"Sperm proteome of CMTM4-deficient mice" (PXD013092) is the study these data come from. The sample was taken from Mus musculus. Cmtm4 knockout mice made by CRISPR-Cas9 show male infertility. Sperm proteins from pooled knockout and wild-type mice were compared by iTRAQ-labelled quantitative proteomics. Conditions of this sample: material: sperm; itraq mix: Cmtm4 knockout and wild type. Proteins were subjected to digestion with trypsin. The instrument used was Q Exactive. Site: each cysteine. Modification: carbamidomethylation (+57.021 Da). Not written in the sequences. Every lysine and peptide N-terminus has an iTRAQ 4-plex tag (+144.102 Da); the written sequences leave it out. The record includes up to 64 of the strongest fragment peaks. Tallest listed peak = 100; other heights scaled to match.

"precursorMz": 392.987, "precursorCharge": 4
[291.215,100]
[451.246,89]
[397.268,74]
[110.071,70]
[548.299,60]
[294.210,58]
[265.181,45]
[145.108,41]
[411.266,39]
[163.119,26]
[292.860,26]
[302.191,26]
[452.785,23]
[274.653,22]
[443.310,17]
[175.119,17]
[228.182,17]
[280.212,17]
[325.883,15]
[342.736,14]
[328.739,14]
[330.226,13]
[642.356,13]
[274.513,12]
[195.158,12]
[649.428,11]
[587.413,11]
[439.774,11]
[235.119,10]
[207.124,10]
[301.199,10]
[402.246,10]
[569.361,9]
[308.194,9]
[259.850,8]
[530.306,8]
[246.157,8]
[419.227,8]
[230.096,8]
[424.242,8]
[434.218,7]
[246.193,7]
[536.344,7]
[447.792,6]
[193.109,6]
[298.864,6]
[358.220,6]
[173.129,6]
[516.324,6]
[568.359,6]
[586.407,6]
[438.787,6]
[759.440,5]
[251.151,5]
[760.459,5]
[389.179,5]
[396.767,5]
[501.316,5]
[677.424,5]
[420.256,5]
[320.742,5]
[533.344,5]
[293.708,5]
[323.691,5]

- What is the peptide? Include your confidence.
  {"IGKPHTVPCK": "high, 99%"}

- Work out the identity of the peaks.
  291.215 (y1), 451.246 (y2), 110.071 (Imm-H), 548.299 (y3), 294.210 (b3^2), 145.108 (whole tag), 411.266 (b5^2), 452.785 (b6-H2O^2), 274.653 (y3^2), 342.736 (b4^2), 330.226 (internal-GK), 274.513 (b5^3), 587.413 (b3), 235.119 (internal-PH), 207.124 (internal-PH-CO), 308.194 (b6^3), 434.218 (y2-NH3)